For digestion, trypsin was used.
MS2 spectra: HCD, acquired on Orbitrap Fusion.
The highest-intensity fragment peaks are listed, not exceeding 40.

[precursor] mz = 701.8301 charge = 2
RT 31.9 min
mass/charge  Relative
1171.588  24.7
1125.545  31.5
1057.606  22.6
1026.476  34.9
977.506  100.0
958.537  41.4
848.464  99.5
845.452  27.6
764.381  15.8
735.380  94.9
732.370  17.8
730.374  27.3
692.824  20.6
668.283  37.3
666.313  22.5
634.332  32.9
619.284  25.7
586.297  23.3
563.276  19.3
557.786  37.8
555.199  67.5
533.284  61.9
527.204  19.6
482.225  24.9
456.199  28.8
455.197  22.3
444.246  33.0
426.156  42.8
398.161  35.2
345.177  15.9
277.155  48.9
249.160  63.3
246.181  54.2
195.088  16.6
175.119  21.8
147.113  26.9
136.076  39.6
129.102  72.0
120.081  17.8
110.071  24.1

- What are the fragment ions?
  175.119: y1 | 533.284: y4 | 634.332: y5 | 735.380: y6 | 848.464: y7 | 977.506: y8 | 557.786: y9(2+) | 1171.588: y10 | 586.297: y10(2+) | 666.313: y11(2+) | 426.156: b4 | 555.199: b5 | 668.283: b6 | 398.161: a4 | 527.204: a5 | 692.824: prec-18(2+) | 195.088: internal-GH | 110.071: imm(H) | 120.081: imm(F)

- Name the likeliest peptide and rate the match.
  {"AC(+57.02)GHEITTPFNR": 0.99}